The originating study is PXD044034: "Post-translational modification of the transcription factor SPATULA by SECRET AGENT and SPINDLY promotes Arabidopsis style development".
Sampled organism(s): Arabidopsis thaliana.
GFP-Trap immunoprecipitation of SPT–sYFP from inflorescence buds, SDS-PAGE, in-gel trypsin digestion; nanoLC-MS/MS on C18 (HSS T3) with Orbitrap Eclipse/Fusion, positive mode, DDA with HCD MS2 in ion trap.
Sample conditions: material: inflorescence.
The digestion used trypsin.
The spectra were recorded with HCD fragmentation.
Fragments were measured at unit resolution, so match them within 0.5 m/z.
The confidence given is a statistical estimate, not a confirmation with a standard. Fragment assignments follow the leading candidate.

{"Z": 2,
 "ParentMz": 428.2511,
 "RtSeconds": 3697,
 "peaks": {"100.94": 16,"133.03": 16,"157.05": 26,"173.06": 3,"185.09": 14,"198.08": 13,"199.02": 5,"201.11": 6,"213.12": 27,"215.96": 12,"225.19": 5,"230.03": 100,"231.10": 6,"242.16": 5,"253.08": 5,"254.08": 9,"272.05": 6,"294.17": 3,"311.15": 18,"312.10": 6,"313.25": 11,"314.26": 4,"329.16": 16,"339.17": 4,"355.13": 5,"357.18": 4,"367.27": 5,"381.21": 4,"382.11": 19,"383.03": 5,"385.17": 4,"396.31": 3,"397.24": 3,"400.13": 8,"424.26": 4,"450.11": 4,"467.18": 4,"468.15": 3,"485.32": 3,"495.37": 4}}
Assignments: [(230.03, "y2"), (213.12, "y2-NH3"), (157.05, "a2"), (382.11, "b4-H2O"), (133.03, "y1"), (185.09, "b2"), (313.25, "b3"), (400.13, "b4"), (383.03, "b4-H2O isotope"), (485.32, "a5")]
Putative IDs:
1. ALQSLIPN: almost certain, 99%
Calculated mass: 854.4862 Da
Explained intensity: 55%
Cleavages seen: 5 of 7
Neutral mass: 854.488 Da
Cleavage: one end was not made by the enzyme
Order not fixed by the main ion series: A1-L2